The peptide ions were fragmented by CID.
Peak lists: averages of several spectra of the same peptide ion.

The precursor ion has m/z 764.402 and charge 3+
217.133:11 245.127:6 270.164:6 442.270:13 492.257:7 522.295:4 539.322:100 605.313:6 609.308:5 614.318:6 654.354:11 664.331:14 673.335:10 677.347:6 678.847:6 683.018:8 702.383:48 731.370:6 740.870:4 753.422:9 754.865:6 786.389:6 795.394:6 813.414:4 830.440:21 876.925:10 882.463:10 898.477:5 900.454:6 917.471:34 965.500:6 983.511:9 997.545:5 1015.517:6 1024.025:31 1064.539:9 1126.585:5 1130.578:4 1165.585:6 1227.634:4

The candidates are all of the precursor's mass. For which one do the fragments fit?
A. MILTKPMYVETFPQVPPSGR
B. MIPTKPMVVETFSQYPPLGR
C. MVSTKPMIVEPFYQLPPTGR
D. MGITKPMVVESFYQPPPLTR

Answer: B (MIPTKPMVVETFSQYPPLGR).

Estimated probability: 99%
What each peak is: 217.133 is a2+; 245.127 is b2+; 270.164 is y5++; 442.270 is y4+; 522.295 is y5-NH3+; 539.322 is y5+; 605.313 is b11-H2O++; 614.318 is b11++; 654.354 is int(PTKPMV); 678.847 is b12-H2O++; 683.018 is y18+++; 702.383 is y6+; 731.370 is b13++; 786.389 is b14-H2O++; 795.394 is b14++; 813.414 is y7-NH3+; 830.440 is y7+; 876.925 is b15++; 898.477 is b8+; 917.471 is y8+; 997.545 is b9+; 1015.517 is y18-NH3++; 1024.025 is y18++; 1064.539 is y9+; 1126.585 is b10+; 1165.585 is y10+; 1227.634 is b11+